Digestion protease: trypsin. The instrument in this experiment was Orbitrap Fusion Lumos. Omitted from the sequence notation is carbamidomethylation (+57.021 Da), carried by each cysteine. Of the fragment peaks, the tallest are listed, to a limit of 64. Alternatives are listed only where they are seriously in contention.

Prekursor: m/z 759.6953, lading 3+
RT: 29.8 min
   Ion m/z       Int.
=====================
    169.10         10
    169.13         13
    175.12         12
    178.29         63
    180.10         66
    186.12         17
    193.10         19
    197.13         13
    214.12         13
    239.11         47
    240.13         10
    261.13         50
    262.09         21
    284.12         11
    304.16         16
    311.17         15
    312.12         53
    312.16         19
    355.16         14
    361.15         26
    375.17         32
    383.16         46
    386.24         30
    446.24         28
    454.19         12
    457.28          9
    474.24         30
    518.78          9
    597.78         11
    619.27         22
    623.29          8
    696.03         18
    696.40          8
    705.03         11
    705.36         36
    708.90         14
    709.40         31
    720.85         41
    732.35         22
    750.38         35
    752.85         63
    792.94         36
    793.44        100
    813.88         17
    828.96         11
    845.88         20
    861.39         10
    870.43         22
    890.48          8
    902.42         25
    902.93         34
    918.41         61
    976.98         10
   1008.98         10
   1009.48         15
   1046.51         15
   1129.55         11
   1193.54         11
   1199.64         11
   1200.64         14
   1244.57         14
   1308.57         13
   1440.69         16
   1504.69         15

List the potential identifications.
#1 IM[Oxidation]NVLGEPVDM[Oxidation]KGEIGEEER (99%)

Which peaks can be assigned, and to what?
y1 at 175.12 | b2-64 at 197.13 | b2 at 261.13 | internal-GEP at 284.12 | y2 at 304.16 | b3-64 at 311.17 | internal-PVD at 312.16 | internal-M[Oxidation]NV at 361.15 | b3 at 375.17 | a4 at 446.24 | b4 at 474.24 | y5 at 619.27 | y13-64^2+ at 720.85 | y6 at 732.35 | y13^2+ at 752.85 | y15-64^2+ at 813.88 | y15^2+ at 845.88 | y7 at 861.39 | y16-64^2+ at 870.43 | y16^2+ at 902.42 | y16^2+ isotope at 902.93 | y8 at 918.41 | y18-64^2+ at 976.98 | y18^2+ at 1008.98 | y18^2+ isotope at 1009.48 | y9 at 1046.51 | y10-64 at 1129.55 | y10 at 1193.54 | y11-64 at 1244.57 | y11 at 1308.57 | y13-64 at 1440.69 | y13 at 1504.69

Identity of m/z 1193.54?
The ion y10 accounts for m/z 1193.54: the last 10 residues (MKGEIGEEER), charge 1+.

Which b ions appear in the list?
b2, b3 and b4.